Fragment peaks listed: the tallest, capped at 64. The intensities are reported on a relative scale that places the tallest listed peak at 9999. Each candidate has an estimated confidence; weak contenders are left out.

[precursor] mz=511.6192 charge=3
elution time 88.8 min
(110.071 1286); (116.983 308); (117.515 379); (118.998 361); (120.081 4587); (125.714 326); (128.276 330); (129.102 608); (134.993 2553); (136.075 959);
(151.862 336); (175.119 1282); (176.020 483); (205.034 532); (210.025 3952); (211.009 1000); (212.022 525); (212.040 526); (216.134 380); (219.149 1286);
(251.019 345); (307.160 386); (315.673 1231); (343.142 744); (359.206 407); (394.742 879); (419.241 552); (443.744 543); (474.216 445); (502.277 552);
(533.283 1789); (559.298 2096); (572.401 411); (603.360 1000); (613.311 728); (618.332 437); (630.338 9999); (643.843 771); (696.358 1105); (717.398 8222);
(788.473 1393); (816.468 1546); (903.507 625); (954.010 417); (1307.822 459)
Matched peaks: 175.119 [y1 +R], 419.241 [y3 +ML], 533.283 [y4 +N], 630.338 [y5 +P], 315.673 [y5++], 603.360 [b5], 717.398 [b6 +N], 359.206 [b6++], 816.468 [b7 +V], 903.507 [b8 +S], 613.311 [y5-NH3], 307.160 [y5-NH3++], 443.744 [b8-NH3++], 788.473 [a7], 343.142 [int PNM], 136.075 [imm(Y)]
Best match: VLRAYNVSPNMLR
Probability: 99%
Precursor mass error: +4.2 ppm
Intensity explained: 53%
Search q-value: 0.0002
Measured neutral mass: 1531.836 Da
Order taken from the database: V1-Y5, M11-L12

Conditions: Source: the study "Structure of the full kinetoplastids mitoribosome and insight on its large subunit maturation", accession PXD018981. The study's record names Leishmania tarentolae and Trypanosoma cruzi cruzi. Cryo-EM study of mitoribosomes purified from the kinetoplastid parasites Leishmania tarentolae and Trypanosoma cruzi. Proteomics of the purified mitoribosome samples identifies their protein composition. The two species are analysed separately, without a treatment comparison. The proteins were cleaved with trypsin. Measured on Q Exactive.